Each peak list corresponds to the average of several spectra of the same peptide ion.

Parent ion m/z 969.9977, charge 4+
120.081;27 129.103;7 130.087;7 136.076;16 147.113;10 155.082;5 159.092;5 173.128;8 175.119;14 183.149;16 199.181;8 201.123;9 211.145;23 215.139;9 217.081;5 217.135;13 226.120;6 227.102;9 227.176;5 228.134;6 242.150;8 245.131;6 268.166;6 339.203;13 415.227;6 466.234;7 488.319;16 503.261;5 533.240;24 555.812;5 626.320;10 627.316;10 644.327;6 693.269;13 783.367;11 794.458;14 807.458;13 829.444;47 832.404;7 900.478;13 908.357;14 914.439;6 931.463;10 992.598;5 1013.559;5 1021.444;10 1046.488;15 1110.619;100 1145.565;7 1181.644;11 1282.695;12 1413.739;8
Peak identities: 175.119: y1 +R | 488.319: y4 +TVI | 829.444: y7 +PED | 415.227: y7^2 | 900.478: y8 +A | 1013.559: y9 +L | 1110.619: y10 +P | 555.812: y10^2 | 1181.644: y11 +A | 1282.695: y12 +T | 1413.739: y13 +M | 242.150: b2 +LQ | 503.261: b5 +GGF | 832.404: b9 | 931.463: b10 +V | 1046.488: b11 +D | 1145.565: b12 +V | 914.439: b10-NH3 | 173.128: internal-TV-CO | 183.149: internal-PL-CO | 199.181: internal-LL-CO | 201.123: internal-TV | 211.145: internal-PL | 215.139: internal-LT | 217.081: internal-DT | 217.135: internal-LM-CO | 227.102: internal-PE | 227.176: internal-LL | 245.131: internal-LM | 120.081: imm(F)
Best match: LQGGFTGGNVDVDGSVSSQFLTALLMTAPLAPEDTVIR
P(correct): 0.90
Next best: none found
Chemical formula: C170H274N44O57S | Calculated mass: 3875.9615 Da | Backbone bonds with an ion: 15 of 37 | Protein match: 3-phosphoshikimate 1-carboxyvinyltransferase (aroA, P0A6D3)

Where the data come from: Derived from Escherichia coli. Fragmentation mode: HCD.